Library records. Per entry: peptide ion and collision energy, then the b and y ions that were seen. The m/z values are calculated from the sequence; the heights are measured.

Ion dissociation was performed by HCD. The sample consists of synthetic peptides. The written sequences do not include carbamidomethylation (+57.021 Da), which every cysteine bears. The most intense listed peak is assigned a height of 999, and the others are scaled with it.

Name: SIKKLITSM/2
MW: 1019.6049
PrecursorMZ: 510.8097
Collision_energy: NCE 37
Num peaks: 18
150.058 999 y1
201.123 220 b2
237.090 959 y2
329.218 70 b3
338.138 130 y3
392.768 30 b7++
410.752 50 y7++
436.284 60 b8++
451.222 20 y4
457.313 180 b4
467.294 50 y8++
564.306 20 y5
570.397 370 b5
683.481 240 b6
692.401 170 y6
784.529 110 b7
820.496 480 y7
871.561 60 b8

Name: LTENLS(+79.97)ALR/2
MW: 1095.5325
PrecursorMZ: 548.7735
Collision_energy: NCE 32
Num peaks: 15
175.119 539 y1
215.139 999 b2
288.203 270 y2
320.165 30 y5++
344.182 40 b3
359.240 420 y3
377.186 50 y6++
458.225 150 b4
492.232 140 y8++
526.238 529 y4
571.309 60 b5
639.323 100 y5
753.365 549 y6
882.408 430 y7
983.456 450 y8

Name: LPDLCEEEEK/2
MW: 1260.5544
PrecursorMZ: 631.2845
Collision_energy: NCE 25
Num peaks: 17
147.113 30 y1
211.144 40 b2
276.155 60 y2
326.171 70 b3
405.198 20 y3
439.255 20 b4
526.216 10 y8++
534.241 20 y4
574.742 999 y9++
663.283 30 y5
728.328 10 b6
823.314 100 y6
936.398 70 y7
986.414 40 b8
1051.425 170 y8
1115.456 20 b9
1148.478 100 y9

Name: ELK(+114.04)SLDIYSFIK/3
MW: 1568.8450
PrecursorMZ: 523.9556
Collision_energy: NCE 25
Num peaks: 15
147.113 40 y1
260.197 30 y2
329.184 100 y5++
385.726 100 y6++
400.711 30 b6++
407.265 40 y3
485.272 30 b3
494.297 350 y4
499.781 20 y8++
657.361 999 y5
664.366 110 y10++
770.445 220 y6
800.415 190 b6
885.472 350 y7
913.499 60 b7

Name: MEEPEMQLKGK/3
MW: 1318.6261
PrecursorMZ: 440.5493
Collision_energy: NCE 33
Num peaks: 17
147.113 150 y1
204.134 579 y2
261.090 559 b2
332.229 410 y3
352.710 50 y6++
390.133 160 b3
417.231 30 y7++
445.313 380 y4
465.758 999 y8++
487.186 70 b4
573.372 250 y5
594.800 10 y10++
616.228 70 b5
704.412 480 y6
747.269 10 b6
833.455 290 y7
930.508 320 y8

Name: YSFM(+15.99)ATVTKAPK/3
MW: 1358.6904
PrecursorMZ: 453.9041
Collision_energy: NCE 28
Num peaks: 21
147.113 60 y1
244.166 280 y2
251.103 220 b2
272.676 50 y5++
315.203 160 y3
322.211 50 y6++
372.734 40 y7++
398.171 10 b3
408.253 80 y8++
443.298 80 y4
481.771 390 y9++
544.345 320 y5
545.206 40 b4
555.305 689 y10++
598.821 999 y11++
616.244 20 b5
643.414 230 y6
717.291 30 b6
744.461 220 y7
815.499 390 y8
962.534 80 y9

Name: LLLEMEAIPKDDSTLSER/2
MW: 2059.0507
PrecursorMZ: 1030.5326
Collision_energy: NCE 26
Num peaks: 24
175.119 60 y1
227.175 40 b2
340.259 10 b3
391.194 10 y3
469.302 40 b4
600.343 10 b5
692.357 70 y6
729.385 50 b6
796.385 70 y14++
800.422 320 b7
807.384 50 y7
860.907 70 y15++
913.506 190 b8
917.449 110 y16++
922.411 40 y8
973.991 30 y17++
1050.506 10 y9
1147.559 999 y10
1253.681 30 b11
1260.643 110 y11
1331.680 100 y12
1368.708 30 b12
1460.723 40 y13
1591.763 30 y14

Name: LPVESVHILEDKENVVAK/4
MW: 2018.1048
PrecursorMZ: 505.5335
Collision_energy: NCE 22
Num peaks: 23
147.113 15 y1
211.144 59 b2
381.711 73 b7++
382.212 15 y10+++
394.237 15 y7++
419.906 15 y11+++
438.253 44 b8++
451.751 59 y8++
465.593 29 y12+++
516.272 29 y9++
527.626 29 y14+++
559.316 29 b10++
570.640 88 y15+++
572.814 103 y10++
603.663 441 y16+++
625.007 15 b17+++
629.356 88 y11++
636.014 999 y17+++
659.372 15 y6
697.886 29 y12++
762.414 15 b7
790.936 44 y14++
855.457 73 y15++

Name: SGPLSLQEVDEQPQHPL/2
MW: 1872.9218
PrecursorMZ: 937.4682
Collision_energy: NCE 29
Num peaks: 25
229.155 320 y2
242.114 559 b3
355.198 180 b4
366.214 330 y3
442.230 240 b5
494.272 20 y4
555.314 120 b6
591.325 999 y5
683.372 110 b7
719.383 80 y6
812.415 130 b8
848.426 170 y7
865.441 120 y15++
911.483 90 b9
963.453 519 y8
1026.510 50 b10
1062.521 340 y9
1155.553 50 b11
1191.564 420 y10
1283.611 60 b12
1319.623 360 y11
1432.707 340 y12
1519.739 370 y13
1632.823 40 y14
1645.782 20 b15

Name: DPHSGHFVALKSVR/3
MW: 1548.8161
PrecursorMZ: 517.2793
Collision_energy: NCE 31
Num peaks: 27
175.119 115 y1
213.087 38 b2
245.161 38 y4++
274.187 38 y2
301.703 64 y5++
316.133 90 b6++
337.221 141 y6++
350.146 77 b3
361.219 307 y3
386.756 115 y7++
389.667 231 b7++
439.201 115 b8++
460.290 128 y8++
474.720 90 b9++
489.314 500 y4
528.819 115 y9++
557.330 154 y10++
600.846 833 y11++
602.398 397 y5
631.258 179 b6
669.375 346 y12++
673.436 999 y6
772.504 307 y7
778.327 38 b7
919.572 141 y8
948.432 26 b9
1113.653 13 y10

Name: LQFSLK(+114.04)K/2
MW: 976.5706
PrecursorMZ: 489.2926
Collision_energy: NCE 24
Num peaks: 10
147.113 20 y1
242.150 470 b2
389.218 30 b3
389.251 20 y2
432.751 60 y6++
502.335 40 y3
589.367 170 y4
736.435 999 y5
831.472 20 b6
864.494 50 y6

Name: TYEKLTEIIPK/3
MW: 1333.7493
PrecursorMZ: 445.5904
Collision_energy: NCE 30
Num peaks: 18
147.113 190 y1
244.166 999 y2
265.118 140 b2
357.250 130 y3
394.161 20 b3
433.219 10 b7++
470.334 80 y4
471.305 110 y8++
535.826 110 y9++
599.376 70 y5
617.358 120 y10++
635.340 40 b5
700.424 140 y6
736.388 10 b6
813.508 150 y7
865.430 40 b7
941.603 30 y8
978.514 20 b8

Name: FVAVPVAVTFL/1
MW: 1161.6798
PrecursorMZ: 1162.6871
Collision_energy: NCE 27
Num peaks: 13
247.144 90 b2
318.181 529 b3
380.218 60 y3
417.250 360 b4
514.302 290 b5
550.324 60 y5
613.371 230 b6
684.408 589 b7
746.445 999 y7
783.476 220 b8
845.513 90 y8
884.524 160 b9
1031.592 220 b10